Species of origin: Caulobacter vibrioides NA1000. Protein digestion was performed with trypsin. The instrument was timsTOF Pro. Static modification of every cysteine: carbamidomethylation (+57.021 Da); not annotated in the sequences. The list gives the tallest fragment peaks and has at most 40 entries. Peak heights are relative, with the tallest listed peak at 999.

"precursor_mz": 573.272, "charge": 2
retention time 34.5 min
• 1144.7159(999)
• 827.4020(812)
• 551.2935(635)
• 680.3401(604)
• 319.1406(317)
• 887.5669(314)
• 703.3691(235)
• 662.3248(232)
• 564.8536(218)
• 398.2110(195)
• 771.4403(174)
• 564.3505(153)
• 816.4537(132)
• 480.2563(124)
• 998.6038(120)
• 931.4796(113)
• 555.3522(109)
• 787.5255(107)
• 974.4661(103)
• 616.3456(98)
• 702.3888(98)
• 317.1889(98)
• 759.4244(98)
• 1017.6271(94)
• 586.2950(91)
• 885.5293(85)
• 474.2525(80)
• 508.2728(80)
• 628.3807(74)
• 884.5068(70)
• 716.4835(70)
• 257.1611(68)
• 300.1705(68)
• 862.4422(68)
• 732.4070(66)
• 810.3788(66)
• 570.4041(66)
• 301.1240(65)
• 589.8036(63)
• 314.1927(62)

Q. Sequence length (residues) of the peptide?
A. Number of residues: 10.

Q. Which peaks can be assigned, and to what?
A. 317.1889 -> y3; 480.2563 -> y4; 551.2935 -> y5; 680.3401 -> y6; 827.4020 -> y7; 974.4661 -> y8; 319.1406 -> b3; 300.1705 -> y3-NH3; 662.3248 -> y6-H2O; 810.3788 -> y7-NH3; 301.1240 -> b3-H2O

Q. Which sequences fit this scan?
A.
#1 NGFFEAYAAR, near certain, 99%

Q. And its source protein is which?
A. LacI-family transcriptional regulator (CCNA_01020, A0A0H3C5A4), residues 198 to 207.

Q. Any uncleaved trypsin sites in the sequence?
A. Missed sites: 0.

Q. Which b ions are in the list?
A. b3.

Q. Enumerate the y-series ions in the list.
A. y3, y4, y5, y6, y7 and y8.